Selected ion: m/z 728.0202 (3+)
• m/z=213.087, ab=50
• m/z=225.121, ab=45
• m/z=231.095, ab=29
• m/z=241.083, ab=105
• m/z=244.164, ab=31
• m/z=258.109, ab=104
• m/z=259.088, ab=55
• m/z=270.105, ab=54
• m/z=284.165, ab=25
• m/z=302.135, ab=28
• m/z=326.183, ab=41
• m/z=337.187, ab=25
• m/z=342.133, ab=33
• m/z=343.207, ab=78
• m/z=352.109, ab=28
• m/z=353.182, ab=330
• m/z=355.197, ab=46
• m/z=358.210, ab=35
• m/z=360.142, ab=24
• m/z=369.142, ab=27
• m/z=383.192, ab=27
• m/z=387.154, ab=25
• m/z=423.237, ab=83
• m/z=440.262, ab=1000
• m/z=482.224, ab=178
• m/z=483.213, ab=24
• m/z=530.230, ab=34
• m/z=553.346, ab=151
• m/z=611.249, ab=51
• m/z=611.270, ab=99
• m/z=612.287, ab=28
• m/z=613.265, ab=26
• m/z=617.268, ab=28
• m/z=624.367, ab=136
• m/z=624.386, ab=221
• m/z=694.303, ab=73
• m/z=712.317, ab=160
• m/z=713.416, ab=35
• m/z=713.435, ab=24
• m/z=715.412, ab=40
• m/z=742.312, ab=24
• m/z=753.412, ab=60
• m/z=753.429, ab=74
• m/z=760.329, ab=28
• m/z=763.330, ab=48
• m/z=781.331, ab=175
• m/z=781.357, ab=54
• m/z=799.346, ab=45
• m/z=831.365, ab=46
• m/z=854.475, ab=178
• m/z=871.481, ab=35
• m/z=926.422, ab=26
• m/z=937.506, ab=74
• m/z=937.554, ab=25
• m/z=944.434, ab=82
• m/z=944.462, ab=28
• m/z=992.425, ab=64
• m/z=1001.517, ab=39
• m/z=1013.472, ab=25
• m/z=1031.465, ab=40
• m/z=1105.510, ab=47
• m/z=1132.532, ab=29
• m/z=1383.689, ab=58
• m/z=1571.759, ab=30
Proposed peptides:
1) (-17.03)-QLQEETSPDGIM(+15.99)TEALPPAR [secure]
Modified residues: cyclisation to pyroglutamate on the N-terminus and oxidation on M12
Formula: C92H148N24O35S
Share of listed intensity explained: 70%
Backbone bonds with an ion: 13 of 19
Source protein: NADH dehydrogenase [ubiquinone] 1 beta subcomplex subunit 9 (Ndufb9, Q9CQJ8)
Location: 139-158
Measured neutral mass: 2181.039 Da
Order not shown by the fragments: Q1-L2, P8-I11, P18-R20
Annotated peaks:
  213.087 internal-PD
  225.121 b(2)
  231.095 internal-ET
  258.109 internal-QE
  302.135 internal-TEA
  326.183 y(3)-17
  343.207 y(3)
  353.182 b(3)
  360.142 internal-EET
  369.142 internal-QEE-18
  383.192 internal-PDGI
  387.154 internal-QEE
  423.237 y(4)-17
  440.262 y(4)
  482.224 b(4)
  530.230 internal-PDGIM(+15.99)
  553.346 y(5)
  611.270 b(5)
  624.386 y(6)
  694.303 b(6)-18
  712.317 b(6)
  753.429 y(7)
  781.331 b(7)-18
  799.346 b(7)
  854.475 y(8)
  937.506 y(9)-64
  1001.517 y(9)
  1383.689 y(13)
  1571.759 y(15)

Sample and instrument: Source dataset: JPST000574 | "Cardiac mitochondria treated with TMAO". The sample was sourced from Mus musculus. The study asks whether trimethylamine N-oxide (TMAO), elevated when brown adipose tissue fails in heart failure, impairs cardiac mitochondria. Cardiac mitochondrial fractions from wild-type mice infused with TMAO or PBS were separated by SDS-PAGE; each lane was cut into 7 gel sections and each section digested and injected in duplicate. The proteins underwent trypsin digestion. Acquisition was done on TripleTOF 5600.